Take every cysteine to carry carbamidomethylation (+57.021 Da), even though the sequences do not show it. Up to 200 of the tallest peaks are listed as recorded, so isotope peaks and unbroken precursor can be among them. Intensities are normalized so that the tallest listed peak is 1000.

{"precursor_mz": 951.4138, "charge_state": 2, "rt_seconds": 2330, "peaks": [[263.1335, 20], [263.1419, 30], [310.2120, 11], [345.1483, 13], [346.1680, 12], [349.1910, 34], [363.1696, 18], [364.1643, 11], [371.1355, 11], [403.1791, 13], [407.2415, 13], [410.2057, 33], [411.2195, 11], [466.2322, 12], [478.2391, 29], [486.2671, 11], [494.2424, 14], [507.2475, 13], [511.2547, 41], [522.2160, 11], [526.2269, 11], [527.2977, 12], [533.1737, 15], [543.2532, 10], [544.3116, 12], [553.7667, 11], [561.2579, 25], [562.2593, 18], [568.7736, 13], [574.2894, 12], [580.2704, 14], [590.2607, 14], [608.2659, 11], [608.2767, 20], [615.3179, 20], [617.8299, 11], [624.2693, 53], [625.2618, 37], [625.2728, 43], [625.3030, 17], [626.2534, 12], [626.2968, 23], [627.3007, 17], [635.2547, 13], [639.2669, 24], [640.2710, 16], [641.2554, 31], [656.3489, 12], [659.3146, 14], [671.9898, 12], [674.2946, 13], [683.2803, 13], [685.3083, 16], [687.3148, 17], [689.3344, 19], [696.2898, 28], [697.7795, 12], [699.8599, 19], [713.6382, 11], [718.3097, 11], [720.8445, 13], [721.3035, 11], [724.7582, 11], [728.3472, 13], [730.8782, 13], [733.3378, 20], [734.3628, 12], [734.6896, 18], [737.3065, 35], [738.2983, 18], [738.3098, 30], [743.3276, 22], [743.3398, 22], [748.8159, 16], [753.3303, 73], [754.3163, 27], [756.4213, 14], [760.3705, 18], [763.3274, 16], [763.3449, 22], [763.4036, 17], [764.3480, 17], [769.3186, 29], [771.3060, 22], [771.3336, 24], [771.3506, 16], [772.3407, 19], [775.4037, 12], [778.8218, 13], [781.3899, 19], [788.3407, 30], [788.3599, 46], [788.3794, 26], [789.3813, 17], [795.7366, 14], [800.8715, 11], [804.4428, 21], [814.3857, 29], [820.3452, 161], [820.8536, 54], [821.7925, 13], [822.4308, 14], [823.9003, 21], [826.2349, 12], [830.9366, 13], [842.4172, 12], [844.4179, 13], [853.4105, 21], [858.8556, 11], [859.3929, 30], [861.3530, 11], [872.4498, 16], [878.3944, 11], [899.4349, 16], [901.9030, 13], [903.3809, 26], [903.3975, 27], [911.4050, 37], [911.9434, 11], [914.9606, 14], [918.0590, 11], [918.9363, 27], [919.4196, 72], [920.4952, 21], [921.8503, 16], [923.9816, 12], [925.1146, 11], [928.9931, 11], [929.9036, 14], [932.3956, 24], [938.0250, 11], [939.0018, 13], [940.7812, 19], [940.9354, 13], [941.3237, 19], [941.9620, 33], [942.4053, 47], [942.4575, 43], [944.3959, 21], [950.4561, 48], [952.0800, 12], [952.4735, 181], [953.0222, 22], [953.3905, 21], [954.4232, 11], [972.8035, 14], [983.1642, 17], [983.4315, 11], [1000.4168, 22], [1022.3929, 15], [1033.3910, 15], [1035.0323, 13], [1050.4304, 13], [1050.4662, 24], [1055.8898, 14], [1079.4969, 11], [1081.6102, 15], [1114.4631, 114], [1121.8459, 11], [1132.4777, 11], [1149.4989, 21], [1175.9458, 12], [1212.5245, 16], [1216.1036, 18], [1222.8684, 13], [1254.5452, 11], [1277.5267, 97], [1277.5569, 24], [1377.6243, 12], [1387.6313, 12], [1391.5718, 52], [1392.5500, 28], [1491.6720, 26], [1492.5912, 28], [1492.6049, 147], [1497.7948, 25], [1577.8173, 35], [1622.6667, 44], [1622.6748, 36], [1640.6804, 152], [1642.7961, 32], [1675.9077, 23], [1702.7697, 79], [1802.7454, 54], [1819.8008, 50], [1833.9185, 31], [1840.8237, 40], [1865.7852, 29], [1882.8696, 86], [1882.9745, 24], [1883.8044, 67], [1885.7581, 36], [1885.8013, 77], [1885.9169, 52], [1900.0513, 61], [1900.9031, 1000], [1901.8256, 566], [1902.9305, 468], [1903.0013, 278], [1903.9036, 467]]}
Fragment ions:
  263.14 b2
  349.19 y3
  410.21 b3
  478.24 y4
  511.25 b4
  608.28 b5-NH3
  625.26 y5
  625.30 b5
  639.27 y10++
  689.33 y6-CH4SO
  696.29 y11++
  738.30 y12-NH3++
  753.33 y6
  760.37 a6
  771.33 b6-NH3
  772.34 b6-NH3 M+1
  788.36 b6
  820.35 y13++
  820.85 y13++ M+1
  903.38 b7
  919.42 precursor-CH4SO++
  942.41 precursor-H2O++
  1033.39 b8-NH3
  1050.43 b8
  1050.47 y9-CH4SO
  1114.46 y9
  1132.48 b9-NH3
  1149.50 b9
  1277.53 y10
  1277.56 b10
  1391.57 y11
  1492.60 y12
  1622.67 y13-NH3
  1802.75 y14
  1901.83 precursor
Sequences that fit:
#1 VYFTNYDM[+15.9949]VQM[+15.9949]EMAK - 98%
Modified residues: oxidation on M8 and oxidation on M11 | Calculated mass: 1900.8045 Da | Share of listed intensity explained: 26% | Bond coverage: 12 of 14 | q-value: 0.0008 | Observed mass: 1900.813 Da | Order not shown by the fragments: M13-K15

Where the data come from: The specimen is from Chryseobacterium nematophagum. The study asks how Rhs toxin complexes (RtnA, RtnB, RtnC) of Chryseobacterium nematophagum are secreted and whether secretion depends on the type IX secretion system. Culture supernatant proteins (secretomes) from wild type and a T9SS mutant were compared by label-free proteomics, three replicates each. Sample details: material: culture supernatant (secreted proteins); time: overnight culture; extract: TCA precipitation. Protease: trypsin. The instrument was timsTOF HT.